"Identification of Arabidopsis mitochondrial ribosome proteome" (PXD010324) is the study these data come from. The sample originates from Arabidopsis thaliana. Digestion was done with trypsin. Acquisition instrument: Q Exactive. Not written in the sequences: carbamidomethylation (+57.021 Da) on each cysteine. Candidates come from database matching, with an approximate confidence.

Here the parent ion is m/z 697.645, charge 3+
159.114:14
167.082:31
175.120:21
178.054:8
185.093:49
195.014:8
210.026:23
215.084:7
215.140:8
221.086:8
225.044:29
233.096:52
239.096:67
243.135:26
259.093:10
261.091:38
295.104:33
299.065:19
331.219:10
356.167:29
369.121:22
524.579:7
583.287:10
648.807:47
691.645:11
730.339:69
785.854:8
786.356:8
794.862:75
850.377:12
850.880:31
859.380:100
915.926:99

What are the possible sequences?
EMLEEYMSKMEETERR
P(correct): 0.99
Could also be: -

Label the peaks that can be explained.
- y1, 175.120
- y2, 331.219
- y9^2, 583.287
- y10^2, 648.807
- y11^2, 730.339
- y12^2, 794.862
- y13^2, 859.380
- y14^2, 915.926
- b2, 261.091
- y12-H2O^2, 785.854
- y12-NH3^2, 786.356
- y13-H2O^2, 850.377
- y13-NH3^2, 850.880
- b3-H2O, 356.167
- a2, 233.096
- parent-H2O^3, 691.645
- internal LE-CO, 215.140
- internal LE, 243.135
- internal EE, 259.093

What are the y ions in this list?
y1, y2, y9, y10, y11, y12, y13 and y14.